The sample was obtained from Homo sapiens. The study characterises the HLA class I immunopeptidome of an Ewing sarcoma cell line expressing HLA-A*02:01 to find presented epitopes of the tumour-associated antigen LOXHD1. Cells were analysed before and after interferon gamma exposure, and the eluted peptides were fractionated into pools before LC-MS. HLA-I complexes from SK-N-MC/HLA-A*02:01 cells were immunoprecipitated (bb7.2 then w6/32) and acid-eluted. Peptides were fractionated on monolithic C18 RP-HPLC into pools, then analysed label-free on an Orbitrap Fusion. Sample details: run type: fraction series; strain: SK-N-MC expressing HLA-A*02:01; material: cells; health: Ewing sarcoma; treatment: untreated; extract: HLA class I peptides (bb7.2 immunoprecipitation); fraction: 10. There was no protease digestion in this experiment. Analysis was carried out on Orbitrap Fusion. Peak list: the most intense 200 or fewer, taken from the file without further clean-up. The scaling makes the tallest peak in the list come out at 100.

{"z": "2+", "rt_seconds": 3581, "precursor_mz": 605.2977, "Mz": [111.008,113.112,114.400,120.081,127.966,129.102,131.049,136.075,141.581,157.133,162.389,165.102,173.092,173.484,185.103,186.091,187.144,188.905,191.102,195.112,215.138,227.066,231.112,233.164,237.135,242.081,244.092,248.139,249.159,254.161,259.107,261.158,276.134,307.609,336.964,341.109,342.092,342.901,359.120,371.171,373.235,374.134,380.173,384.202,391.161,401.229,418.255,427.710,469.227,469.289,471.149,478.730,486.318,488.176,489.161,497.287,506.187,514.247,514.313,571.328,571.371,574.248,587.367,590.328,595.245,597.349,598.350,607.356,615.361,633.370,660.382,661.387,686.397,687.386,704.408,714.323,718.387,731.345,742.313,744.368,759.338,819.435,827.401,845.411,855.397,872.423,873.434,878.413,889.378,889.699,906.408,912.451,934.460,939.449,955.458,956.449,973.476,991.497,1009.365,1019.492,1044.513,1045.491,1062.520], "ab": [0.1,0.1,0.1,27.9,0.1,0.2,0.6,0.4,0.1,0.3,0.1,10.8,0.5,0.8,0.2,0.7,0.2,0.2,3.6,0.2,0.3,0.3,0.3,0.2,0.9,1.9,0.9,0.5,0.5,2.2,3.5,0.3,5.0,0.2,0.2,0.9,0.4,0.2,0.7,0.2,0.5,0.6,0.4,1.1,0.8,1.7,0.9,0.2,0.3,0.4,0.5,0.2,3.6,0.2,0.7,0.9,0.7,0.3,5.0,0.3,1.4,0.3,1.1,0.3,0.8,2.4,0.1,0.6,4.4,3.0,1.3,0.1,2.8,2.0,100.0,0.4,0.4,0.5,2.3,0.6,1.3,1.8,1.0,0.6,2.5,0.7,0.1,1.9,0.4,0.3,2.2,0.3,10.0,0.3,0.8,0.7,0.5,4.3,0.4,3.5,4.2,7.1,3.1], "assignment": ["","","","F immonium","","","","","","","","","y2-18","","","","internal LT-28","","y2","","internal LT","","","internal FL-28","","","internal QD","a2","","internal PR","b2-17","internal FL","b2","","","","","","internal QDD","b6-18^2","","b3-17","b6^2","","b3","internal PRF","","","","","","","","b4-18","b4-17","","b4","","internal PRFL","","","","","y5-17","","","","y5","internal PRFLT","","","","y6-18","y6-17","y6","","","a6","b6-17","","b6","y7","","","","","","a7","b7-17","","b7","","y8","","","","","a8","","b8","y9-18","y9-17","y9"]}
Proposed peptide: FQDDPRFLTA [99%]
Modified residues: none
Calculated mass: 1208.5826 Da
Intensity explained: 80%
Bond coverage: 8 of 9
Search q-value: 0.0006
Measured neutral mass: 1208.581 Da